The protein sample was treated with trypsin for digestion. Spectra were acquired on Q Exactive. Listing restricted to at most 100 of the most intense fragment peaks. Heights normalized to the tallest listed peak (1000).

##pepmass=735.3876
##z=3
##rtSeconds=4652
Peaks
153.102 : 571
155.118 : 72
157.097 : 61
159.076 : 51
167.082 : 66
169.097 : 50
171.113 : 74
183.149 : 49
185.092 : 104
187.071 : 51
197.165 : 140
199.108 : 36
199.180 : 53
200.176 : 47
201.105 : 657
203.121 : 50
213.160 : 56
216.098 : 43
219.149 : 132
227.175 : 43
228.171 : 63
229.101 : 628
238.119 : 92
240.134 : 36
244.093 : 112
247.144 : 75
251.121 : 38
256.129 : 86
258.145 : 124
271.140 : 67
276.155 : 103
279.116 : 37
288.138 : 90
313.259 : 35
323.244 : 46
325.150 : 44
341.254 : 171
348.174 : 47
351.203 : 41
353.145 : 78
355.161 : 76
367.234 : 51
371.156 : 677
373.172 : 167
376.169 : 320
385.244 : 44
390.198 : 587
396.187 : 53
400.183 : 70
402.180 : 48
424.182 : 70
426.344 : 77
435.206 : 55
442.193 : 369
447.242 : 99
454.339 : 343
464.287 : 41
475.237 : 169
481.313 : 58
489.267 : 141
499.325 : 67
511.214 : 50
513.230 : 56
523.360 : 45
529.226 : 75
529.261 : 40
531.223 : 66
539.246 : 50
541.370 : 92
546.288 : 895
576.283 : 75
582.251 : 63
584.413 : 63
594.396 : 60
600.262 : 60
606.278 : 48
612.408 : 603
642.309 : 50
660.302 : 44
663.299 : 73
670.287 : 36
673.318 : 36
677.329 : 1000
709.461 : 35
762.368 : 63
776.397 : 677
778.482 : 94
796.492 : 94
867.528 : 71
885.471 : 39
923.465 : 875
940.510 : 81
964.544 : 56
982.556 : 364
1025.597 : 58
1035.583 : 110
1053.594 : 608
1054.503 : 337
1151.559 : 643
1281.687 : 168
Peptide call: KVIISAPSADAPMFVMGVNEK
Match confidence: near certain
Other possibilities: none found
Modified residues: none
Chemical formula: C98H162N24O29S2
Precursor mass error: +1.3 ppm
Intensity explained: 85%
Measured neutral mass: 2203.141 Da
Residues the ladder does not order: K1-V2, E20-K21
Peak assignments: 677.33 [y6+], 546.29 [y5+], 923.47 [y8+], 776.40 [y7+], 371.16 [int PSAD], 201.11 [int PM-CO], 1151.56 [y10+], 229.10 [int PM], 1053.59 [b11+], 612.41 [b6+], 390.20 [y3+], 442.19 [int PSADA], 982.56 [b10+], 454.34 [b4+], 1054.50 [y9+], 376.17 [int PMF], 341.25 [b3+], 475.24 [int PMFV], 1281.69 [b13+], 373.17 [y3-NH3+], 489.27 [y4+], 219.15 [int FV-CO], 258.15 [y2-H2O+], 244.09 [int NE], 1035.58 [b11-H2O+], 185.09 [int PS], 276.16 [y2+], 778.48 [b8-H2O+], 796.49 [b8+], 541.37 [b5+], 238.12 [int SAP-H2O], 288.14 [int VMG], 256.13 [int SAP], 426.34 [a4+], 355.16 [int ADAP], 576.28 [y10++], 247.14 [int FV], 663.30 [int PMFVMG], 867.53 [b9+], 400.18 [int GVNE], 271.14 [int GVN], 167.08 [int PS-H2O], 584.41 [a6+], 228.17 [b2+], 157.10 [int GV], 594.40 [b6-H2O+], 1025.60 [a11+], 964.54 [b10-H2O+], 213.16 [int VI], 435.21 [int FVMG], 199.18 [int II-CO], 159.08 [int SA], 187.07 [int AD], 169.10 [int AP], 539.25 [int PSADAP], 402.18 [int MGVN], 606.28 [int PMFVM], 200.18 [a2+], 323.24 [b3-H2O+], 523.36 [b5-H2O+], 660.30 [y6-NH3+], 385.24 [int IISA], 216.10 [int NE-CO], 227.18 [int II], 529.26 [y5-NH3+], 251.12 [int MF-CO], 279.12 [int MF], 313.26 [a3+], 709.46 [b7+]